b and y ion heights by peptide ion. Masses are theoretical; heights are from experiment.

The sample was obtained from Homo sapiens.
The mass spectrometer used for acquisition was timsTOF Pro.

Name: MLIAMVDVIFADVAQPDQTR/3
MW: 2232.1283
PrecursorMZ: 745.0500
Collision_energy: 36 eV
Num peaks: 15
245.132 345 b2
358.216 285 b3
560.294 278 b5
616.305 999 y5
659.362 246 b6
744.363 765 y6
774.389 293 b7
815.401 349 y7
873.457 270 b8
914.469 238 y8
986.541 234 b9
1029.496 329 y9
1100.533 178 y10
1204.647 274 b11
1247.601 274 y11

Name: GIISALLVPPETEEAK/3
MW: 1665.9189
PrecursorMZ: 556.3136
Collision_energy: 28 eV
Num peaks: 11
218.150 661 y2
347.193 531 y3
442.266 624 b5
450.719 151 y8^2+
555.350 416 b6
577.283 406 y5
668.434 427 b7
767.503 567 b8
803.378 999 y7
900.431 583 y8
999.499 219 y9

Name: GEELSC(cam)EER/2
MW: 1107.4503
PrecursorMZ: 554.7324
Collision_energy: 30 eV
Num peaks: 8
304.162 206 y2
316.114 169 b3
433.204 229 y3
516.230 218 b5
593.235 268 y4
680.267 999 y5
793.351 460 y6
922.393 121 y7

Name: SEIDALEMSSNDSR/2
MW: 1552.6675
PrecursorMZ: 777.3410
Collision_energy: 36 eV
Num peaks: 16
262.151 972 y2
445.193 727 b4
491.221 999 y4
516.230 775 b5
578.253 75 y5
629.314 517 b6
665.285 673 y6
758.357 557 b7
796.325 720 y7
889.397 598 b8
925.368 700 y8
976.429 415 b9
1038.452 482 y9
1109.489 421 y10
1224.516 435 y11
1337.600 258 y12

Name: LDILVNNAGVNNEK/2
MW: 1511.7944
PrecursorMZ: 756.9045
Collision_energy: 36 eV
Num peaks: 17
342.202 999 b3
390.198 371 y3
455.286 469 b4
504.241 350 y4
554.355 371 b5
603.310 561 y5
660.331 530 y6
668.398 505 b6
731.368 608 y7
782.441 108 b7
845.411 268 y8
853.478 237 b8
959.454 649 y9
1009.568 376 b10
1058.522 520 y10
1171.607 458 y11
1237.654 242 b12

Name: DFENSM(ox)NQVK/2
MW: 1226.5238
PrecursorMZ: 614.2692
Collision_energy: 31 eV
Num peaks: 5
374.240 672 y3
635.318 631 y5
722.350 852 y6
836.393 999 y7
965.436 581 y8

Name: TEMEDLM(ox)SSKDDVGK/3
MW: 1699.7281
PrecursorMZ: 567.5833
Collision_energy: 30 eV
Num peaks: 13
491.729 496 y9^2+
533.257 392 y5
548.271 673 y10^2+
605.785 561 y11^2+
606.208 202 b5
661.352 470 y6
670.306 738 y12^2+
735.826 999 y13^2+
748.384 725 y7
835.416 405 y8
982.451 248 y9
1095.535 555 y10
1210.562 581 y11

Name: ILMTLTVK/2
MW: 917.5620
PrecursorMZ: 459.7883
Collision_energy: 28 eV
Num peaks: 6
246.181 431 y2
347.229 897 y3
460.313 985 y4
561.361 732 y5
692.401 999 y6
805.485 622 y7